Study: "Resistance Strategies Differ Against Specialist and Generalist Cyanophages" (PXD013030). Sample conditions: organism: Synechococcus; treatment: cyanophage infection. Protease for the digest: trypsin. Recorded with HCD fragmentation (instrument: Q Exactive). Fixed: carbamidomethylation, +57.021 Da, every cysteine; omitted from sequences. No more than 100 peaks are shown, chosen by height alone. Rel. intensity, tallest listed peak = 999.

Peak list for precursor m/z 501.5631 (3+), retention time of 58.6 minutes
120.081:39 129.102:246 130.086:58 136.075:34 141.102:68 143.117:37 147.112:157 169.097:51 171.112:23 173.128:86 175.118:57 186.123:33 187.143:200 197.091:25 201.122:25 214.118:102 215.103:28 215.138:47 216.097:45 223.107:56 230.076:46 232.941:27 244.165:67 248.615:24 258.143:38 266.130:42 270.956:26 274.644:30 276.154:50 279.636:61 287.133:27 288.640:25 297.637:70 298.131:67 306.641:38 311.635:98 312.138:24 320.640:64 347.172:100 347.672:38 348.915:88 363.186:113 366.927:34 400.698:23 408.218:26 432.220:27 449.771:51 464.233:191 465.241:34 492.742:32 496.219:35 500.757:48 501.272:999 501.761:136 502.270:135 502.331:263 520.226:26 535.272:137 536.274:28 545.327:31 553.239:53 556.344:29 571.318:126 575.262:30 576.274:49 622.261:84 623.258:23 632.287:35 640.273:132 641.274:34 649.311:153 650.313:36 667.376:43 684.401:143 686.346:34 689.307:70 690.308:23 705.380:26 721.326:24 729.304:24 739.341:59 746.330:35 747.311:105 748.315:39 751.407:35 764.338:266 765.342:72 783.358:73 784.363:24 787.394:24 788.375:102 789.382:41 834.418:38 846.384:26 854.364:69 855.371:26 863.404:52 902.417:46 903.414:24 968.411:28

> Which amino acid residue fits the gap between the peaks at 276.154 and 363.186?
The peaks are 87.032 apart, matching serine (S) with residue mass 87.032.

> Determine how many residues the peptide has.
Number of residues: 14.

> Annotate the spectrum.
764.34 (y7), 129.10 (y1-H2O), 464.23 (y4), 147.11 (y1), 649.31 (y6), 535.27 (y5), 640.27 (b6), 363.19 (y3), 747.31 (y7-NH3), 311.64 (b6-H2O(2+)), 622.26 (b6-H2O), 765.34 (y7 isotope), 854.36 (b8), 320.64 (b6(2+)), 739.34 (b7), 130.09 (y1-NH3), 553.24 (b5), 863.40 (y8), 276.15 (y2), 576.27 (b6-CH4SO), 748.32 (y7-NH3 isotope), 258.14 (y2-H2O), 650.31 (y6 isotope), 496.22 (b4), 746.33 (y7-H2O), 632.29 (y6-NH3), 136.08 (imm. Y), 641.27 (b6 isotope), 465.24 (y4 isotope), 968.41 (b9), 536.27 (y5 isotope), 287.13 (internal NAT), 432.22 (b4-CH4SO), 846.38 (y8-NH3), 855.37 (b8 isotope), 520.23 (b10(2+)), 248.62 (b4(2+)), 312.14 (b6-H2O(2+) isotope), 721.33 (b7-H2O)

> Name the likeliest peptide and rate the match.
KYGM(+15.99)GSVDNATSEK
Certainty: 0.99

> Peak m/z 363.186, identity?
m/z 363.186 is labelled y3, which refers to the last 3 residues (SEK), charge 1+.

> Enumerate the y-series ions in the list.
y1, y2, y3, y4, y5, y6, y7 and y8.